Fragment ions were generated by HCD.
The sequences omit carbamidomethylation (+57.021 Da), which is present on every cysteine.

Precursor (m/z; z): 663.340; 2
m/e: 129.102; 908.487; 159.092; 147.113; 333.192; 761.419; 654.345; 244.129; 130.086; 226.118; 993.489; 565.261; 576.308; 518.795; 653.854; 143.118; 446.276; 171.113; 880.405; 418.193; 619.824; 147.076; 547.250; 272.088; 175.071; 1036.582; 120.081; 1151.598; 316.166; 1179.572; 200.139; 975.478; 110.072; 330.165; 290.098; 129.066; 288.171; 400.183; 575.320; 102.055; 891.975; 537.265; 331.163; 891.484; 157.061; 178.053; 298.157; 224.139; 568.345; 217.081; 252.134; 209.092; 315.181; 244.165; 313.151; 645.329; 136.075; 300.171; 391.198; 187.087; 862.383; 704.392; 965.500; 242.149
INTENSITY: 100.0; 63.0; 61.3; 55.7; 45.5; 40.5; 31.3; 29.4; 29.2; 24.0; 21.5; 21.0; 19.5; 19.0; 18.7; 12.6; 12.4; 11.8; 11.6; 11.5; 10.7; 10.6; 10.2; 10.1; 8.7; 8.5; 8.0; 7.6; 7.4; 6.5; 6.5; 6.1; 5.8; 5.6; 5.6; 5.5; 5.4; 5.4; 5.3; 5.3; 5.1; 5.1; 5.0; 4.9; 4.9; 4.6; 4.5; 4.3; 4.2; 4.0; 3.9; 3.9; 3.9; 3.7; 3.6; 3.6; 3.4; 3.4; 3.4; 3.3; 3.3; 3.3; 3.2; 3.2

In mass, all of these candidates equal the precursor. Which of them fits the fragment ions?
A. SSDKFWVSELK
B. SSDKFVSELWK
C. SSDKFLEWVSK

Answer: B
Series b and y, matched ions: 14 for A, 17 for B and 13 for C.

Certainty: confident
Identified fragments: 102.055 (imm E); 120.081 (imm F); 129.102 (y1-H2O); 130.086 (y1-NH3); 147.076 (a2); 147.113 (y1); 157.061 (b2-H2O); 159.092 (imm W); 175.071 (b2); 217.081 (int SE); 244.129 (int DK); 272.088 (b3-H2O); 290.098 (b3); 300.171 (int LW); 313.151 (int SDK-H2O); 315.181 (y2-H2O); 316.166 (y2-NH3); 330.165 (int SEL); 331.163 (int SDK); 333.192 (y2); 391.198 (int DKF); 400.183 (b4-H2O); 418.193 (b4); 446.276 (y3); 518.795 (y8^2); 537.265 (a5); 547.250 (b5-H2O); 565.261 (b5); 575.320 (y4); 576.308 (y9^2); 619.824 (y10^2); 645.329 (y5-NH3); 761.419 (y6); 880.405 (b8); 908.487 (y7); 975.478 (b9-H2O); 993.489 (b9); 1036.582 (y8); 1179.572 (b10)